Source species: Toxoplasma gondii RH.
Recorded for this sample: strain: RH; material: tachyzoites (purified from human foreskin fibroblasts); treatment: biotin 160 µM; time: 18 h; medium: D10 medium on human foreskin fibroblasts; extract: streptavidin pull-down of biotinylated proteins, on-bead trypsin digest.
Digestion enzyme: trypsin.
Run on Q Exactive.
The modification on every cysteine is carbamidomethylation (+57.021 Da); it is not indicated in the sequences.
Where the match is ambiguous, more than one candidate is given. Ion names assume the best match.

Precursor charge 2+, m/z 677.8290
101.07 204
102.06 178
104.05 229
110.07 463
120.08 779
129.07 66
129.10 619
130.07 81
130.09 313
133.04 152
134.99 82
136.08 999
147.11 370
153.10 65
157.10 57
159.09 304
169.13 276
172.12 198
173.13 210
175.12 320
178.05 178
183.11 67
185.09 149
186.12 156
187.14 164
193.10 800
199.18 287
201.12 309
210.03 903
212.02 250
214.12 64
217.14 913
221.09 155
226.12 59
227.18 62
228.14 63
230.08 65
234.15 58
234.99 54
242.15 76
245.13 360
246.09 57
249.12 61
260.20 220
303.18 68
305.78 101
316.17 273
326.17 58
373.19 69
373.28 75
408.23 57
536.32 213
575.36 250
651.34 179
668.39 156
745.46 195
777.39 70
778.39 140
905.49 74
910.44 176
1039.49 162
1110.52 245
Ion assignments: 217.14 -> a2 | 120.08 -> F immonium | 245.13 -> b2 | 175.12 -> y1 | 316.17 -> b3 | 1110.52 -> y9 | 104.05 -> M immonium | 536.32 -> y4 | 651.34 -> y5 | 102.06 -> E immonium | 910.44 -> y7 | 1039.49 -> y8 | 133.04 -> C(cam) immonium | 326.17 -> y5 2+
Top hit: MLAECVDTFIR, probability 0.90 / GYNDCGIAMLIK, probability 0.05
Formula: C58H95N15O18S2 | Calculated mass: 1353.6421 Da | Bond coverage: 6 of 10 | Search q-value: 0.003